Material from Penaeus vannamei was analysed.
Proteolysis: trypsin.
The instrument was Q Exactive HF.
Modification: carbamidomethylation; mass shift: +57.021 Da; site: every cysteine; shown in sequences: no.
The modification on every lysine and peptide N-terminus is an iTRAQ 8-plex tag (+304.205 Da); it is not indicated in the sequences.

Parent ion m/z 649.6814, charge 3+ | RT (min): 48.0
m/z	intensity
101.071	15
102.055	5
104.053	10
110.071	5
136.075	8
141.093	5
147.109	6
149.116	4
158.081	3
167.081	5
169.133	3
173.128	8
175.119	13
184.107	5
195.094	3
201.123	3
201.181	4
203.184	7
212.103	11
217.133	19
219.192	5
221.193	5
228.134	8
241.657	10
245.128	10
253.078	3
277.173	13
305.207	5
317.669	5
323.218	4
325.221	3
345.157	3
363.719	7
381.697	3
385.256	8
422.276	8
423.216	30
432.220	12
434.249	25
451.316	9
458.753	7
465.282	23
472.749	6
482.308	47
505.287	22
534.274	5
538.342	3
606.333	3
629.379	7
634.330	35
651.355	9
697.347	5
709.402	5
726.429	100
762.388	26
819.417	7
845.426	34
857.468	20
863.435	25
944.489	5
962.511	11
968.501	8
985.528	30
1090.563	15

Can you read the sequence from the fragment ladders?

The precursor m/z of 649.6814 at charge 3+ translates to a neutral mass of 1946.022 Da.

The y-ion series, read from the C-terminus, with a start of 19.018 (water plus a proton):
y1 175.119: +156.101 = R
y3 385.256: +210.137 = a gap that could be L/I + P
y4 482.308: +97.052 = P
y5 629.379: +147.071 = F
y6 726.429: +97.050 = P
y7 857.468: +131.039 = M
y8 985.528: +128.060 = Q
MH+ minus the last y ion: 961.50 = a gap, left open

Here is the b series, read from the N-terminus and starting from a proton (1.007):
b1 434.249: +433.242 = E with the terminal +304.21
b2 505.287: +71.038 = A
b3 634.330: +129.043 = E
b4 762.388: +128.058 = Q
b5 863.435: +101.047 = T
b6 962.511: +99.076 = V
b7 1090.563: +128.052 = Q

Together the steps give EAEQTVQMPFP(210.137 Da)R, with each open stretch written as its mass.

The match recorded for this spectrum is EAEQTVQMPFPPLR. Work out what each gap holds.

PL accounts for the 210.137 gap (calc. 210.137).
Total: 1946.024 Da calculated, 1946.022 Da from the precursor.

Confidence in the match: 99%
Assigned peaks: {"726.429": "y6+", "482.308": "y4+", "634.330": "b3+", "845.426": "b5-H2O+", "985.528": "y8+", "762.388": "b4+", "863.435": "b5+", "434.249": "b1+", "465.282": "y4-NH3+", "505.287": "b2+", "857.468": "y7+", "217.133": "internal-PF-CO", "1090.563": "b7+", "101.071": "Imm-Q", "175.119": "y1+", "962.511": "b6+", "241.657": "y4++", "104.053": "Imm-M", "245.128": "internal-PF", "228.134": "internal-VQ", "968.501": "y8-NH3+", "173.128": "internal-TV-CO", "385.256": "y3+", "363.719": "y6++", "629.379": "y5+", "944.489": "b6-H2O+", "709.402": "y6-NH3+", "102.055": "Imm-E", "606.333": "a3+", "201.123": "internal-TV"}